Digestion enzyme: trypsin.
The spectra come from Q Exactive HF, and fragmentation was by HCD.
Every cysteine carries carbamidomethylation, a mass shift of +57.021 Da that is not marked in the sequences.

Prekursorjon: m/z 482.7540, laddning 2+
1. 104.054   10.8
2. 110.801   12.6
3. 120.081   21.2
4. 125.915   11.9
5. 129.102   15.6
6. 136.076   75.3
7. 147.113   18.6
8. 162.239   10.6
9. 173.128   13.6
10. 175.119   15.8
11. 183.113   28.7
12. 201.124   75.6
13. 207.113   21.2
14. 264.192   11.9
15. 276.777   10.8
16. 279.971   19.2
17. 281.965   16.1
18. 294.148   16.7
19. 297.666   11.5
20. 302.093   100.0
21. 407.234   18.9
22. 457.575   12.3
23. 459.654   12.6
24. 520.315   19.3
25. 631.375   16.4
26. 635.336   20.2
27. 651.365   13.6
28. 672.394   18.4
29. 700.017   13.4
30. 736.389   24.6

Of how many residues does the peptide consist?
Its length is 8 residues.

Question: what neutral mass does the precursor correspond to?
963.493 Da, where the mass equals 2 times (m/z − 1.00728).

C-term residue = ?
Lysine [K].

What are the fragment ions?
  147.113 y1 +K
  294.148 y2 +M(ox)
  407.234 y3 +L
  520.315 y4 +I
  635.336 y5 +D
  736.389 y6 +T
  129.102 y1-H2O
  672.394 y6-CH4SO
  201.124 a2
  104.054 Imm-M

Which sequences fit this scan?
EVTDILM(ox)K (confidence 99%)

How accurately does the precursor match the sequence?
Error -1.3 ppm vs. calculated m/z 482.7546.

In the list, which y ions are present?
y1, y2, y3, y4, y5 and y6.

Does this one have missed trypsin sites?
No, none.

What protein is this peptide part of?
Ribosome-binding factor A (rbfA, A0A3S6QW83, Liquorilactobacillus nagelii), residues 17 to 24 (other genes whose proteins hold it: 1).